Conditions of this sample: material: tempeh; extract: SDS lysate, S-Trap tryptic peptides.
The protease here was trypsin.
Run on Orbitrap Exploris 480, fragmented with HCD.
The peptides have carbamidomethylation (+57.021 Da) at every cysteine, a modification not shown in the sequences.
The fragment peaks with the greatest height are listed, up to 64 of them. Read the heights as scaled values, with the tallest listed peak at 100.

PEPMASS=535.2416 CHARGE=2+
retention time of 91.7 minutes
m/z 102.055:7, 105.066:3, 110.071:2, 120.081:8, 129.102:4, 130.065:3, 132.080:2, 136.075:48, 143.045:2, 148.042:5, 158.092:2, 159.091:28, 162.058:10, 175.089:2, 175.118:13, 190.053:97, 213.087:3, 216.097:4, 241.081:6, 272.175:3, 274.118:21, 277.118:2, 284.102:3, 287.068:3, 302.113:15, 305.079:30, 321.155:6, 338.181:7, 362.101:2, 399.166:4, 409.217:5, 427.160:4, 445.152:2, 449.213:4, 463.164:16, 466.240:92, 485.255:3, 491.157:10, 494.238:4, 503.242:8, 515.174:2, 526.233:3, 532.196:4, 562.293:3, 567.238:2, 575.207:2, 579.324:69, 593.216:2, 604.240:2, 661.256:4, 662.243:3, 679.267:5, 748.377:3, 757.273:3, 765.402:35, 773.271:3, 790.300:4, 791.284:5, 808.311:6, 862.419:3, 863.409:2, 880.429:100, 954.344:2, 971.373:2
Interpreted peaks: 175.12 = y1; 338.18 = y2; 409.22 = y3; 466.24 = y4; 579.32 = y5; 765.40 = y6; 880.43 = y7; 190.05 = b1; 305.08 = b2; 491.16 = b3; 604.24 = b4; 158.09 = y1-NH3; 321.16 = y2-NH3; 449.21 = y4-NH3; 562.29 = y5-NH3; 748.38 = y6-NH3; 862.42 = y7-H2O; 863.41 = y7-NH3; 241.08 = b2-CH4SO; 287.07 = b2-H2O; 427.16 = b3-CH4SO; 162.06 = a1; 463.16 = a3; 503.24 = precursor-CH4SO 2+; 526.23 = precursor-H2O 2+; 274.12 = internal DW-CO; 302.11 = internal DW; 136.08 = imm. Y; 159.09 = imm. W
Likeliest peptide: [Acetyl]-M[Oxidation]DWIGAYR
Confidence in the match: 99%
Lower-ranked matches: none
Modifications: acetylation on the N-terminus and oxidation on M1; Formula: C48H68N12O14S; Monoisotopic mass: 1068.4699 Da; Error: -1.1 ppm; Share of listed intensity explained: 85%; Bond coverage: 7 of 7; Precursor neutral mass: 1068.469 Da; Residues the ladder does not order: none